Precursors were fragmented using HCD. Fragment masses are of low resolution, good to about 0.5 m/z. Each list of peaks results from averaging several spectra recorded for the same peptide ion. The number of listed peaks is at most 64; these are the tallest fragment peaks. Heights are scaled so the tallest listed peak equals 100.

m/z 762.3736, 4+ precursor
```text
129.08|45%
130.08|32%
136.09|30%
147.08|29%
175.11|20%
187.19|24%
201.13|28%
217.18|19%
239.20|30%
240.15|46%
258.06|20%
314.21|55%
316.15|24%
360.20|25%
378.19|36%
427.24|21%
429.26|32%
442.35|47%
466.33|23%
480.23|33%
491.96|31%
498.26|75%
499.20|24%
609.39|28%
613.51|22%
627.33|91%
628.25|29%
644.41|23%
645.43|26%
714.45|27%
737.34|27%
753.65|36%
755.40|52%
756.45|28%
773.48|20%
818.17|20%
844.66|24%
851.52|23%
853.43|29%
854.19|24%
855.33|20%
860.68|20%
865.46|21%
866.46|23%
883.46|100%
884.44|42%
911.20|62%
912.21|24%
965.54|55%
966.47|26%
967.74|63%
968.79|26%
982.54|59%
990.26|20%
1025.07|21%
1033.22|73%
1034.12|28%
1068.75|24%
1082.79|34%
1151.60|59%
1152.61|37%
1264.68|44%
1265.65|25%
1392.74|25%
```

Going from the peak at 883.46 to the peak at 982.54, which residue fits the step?
The spacing of 99.08 matches valine (V), whose residue mass is 99.07.

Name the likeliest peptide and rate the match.
HTTSAEQQVMLDAELQLWNHTFGYVK - confident

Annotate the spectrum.
129.08 y1-H2O | 136.09 Imm-Y | 147.08 y1 | 239.20 b2 | 314.21 b6++ | 378.19 b7++ | 427.24 b4 | 442.35 b8++ | 466.33 y4 | 480.23 b5-H2O | 491.96 b9++ | 498.26 b5 | 499.20 b5 isotope | 609.39 b6-H2O | 613.51 y5 | 627.33 b6 | 628.25 b6 isotope | 645.43 y16+++ | 714.45 y6 | 737.34 b7-H2O | 753.65 y12++ | 755.40 b7 | 756.45 b7 isotope | 818.17 y13++ | 844.66 y14-H2O++ or y21-H2O+++ | 851.52 y7 | 853.43 y14++ | 865.46 b8-H2O | 866.46 b8-NH3 | 883.46 b8 | 884.44 b8 isotope | 911.20 y15++ | 965.54 y8 | 966.47 y8 isotope | 967.74 y16++ | 982.54 b9 | 1033.22 y17++ | 1082.79 y18++ | 1151.60 y9 | 1152.61 y9 isotope | 1264.68 y10 | 1265.65 y10 isotope | 1392.74 y11

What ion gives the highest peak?
The annotation at m/z 883.46 is b8, which stands for the first 8 residues (HTTSAEQQ), charge 1+.

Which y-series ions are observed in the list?
y1, y4, y5, y6, y7, y8, y9, y10, y11, y12, y13, y14, y15, y16, y17 and y18.

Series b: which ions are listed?
b2, b4, b5, b6, b7, b8 and b9.